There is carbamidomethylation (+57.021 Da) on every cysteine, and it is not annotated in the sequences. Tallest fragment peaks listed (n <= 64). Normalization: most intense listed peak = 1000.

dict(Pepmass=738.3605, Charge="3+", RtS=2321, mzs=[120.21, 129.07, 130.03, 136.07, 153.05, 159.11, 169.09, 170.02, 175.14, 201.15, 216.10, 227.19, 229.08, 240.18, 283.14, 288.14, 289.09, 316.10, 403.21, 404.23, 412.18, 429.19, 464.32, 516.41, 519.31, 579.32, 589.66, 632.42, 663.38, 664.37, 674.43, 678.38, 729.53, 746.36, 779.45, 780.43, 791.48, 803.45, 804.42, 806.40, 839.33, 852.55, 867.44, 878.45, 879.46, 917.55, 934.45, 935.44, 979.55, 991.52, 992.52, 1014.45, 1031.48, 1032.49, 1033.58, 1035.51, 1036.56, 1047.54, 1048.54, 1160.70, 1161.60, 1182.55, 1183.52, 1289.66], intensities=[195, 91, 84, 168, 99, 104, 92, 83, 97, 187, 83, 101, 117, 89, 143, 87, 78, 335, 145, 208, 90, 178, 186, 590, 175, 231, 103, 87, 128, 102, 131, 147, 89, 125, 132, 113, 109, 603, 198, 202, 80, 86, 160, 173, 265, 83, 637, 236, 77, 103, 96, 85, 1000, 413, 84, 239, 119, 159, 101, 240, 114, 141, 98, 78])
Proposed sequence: FYEKEGLPAFPMGNIDQTR
Match confidence: 0.99
Precursor error: -1.2 ppm; Explained intensity: 52%; Backbone bonds with an ion: 10 of 18; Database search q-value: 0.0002; From protein: Ketol-acid reductoisomerase, chloroplastic (At3g58610, Q05758); Location: 416-434; Protein's organism: Arabidopsis thaliana; Order not shown by the fragments: F1-L7, P8-A9, Q17-T18
Fragment matches: 175.14 -> y1; 404.23 -> y3; 519.31 -> y4; 632.42 -> y5; 746.36 -> y6; 803.45 -> y7; 934.45 -> y8; 1031.48 -> y9; 516.41 -> y9^2; 589.66 -> y10^2; 867.44 -> b7; 1035.51 -> b9; 1182.55 -> b10; 791.48 -> b14^2; 1014.45 -> y9-NH3; 283.14 -> a2; 412.18 -> a3; 136.07 -> imm Y; 804.42 -> y7 iso1; 935.44 -> y8 iso1; 1032.49 -> y9 iso1; 1036.56 -> b9 iso1; 1183.52 -> b10 iso1

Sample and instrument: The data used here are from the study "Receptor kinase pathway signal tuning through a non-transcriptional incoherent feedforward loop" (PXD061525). The sample derives from Arabidopsis thaliana. The study asks how CLE45 peptide signalling through the receptor kinase BAM3 regulates its downstream effector MAKR5 in Arabidopsis vascular development. MAKR5-GFP was immunoprecipitated from wild-type or bam3-2 backgrounds after mock or CLE45 treatment in three experiments (roots, seedlings, VISUAL-assay cotyledons). Interactors and MAKR5 phosphorylation were analysed by LC-MS/MS. The digestion used trypsin. Note that the instrument was Orbitrap Fusion. Fragment m/z values are accurate only to about 0.5.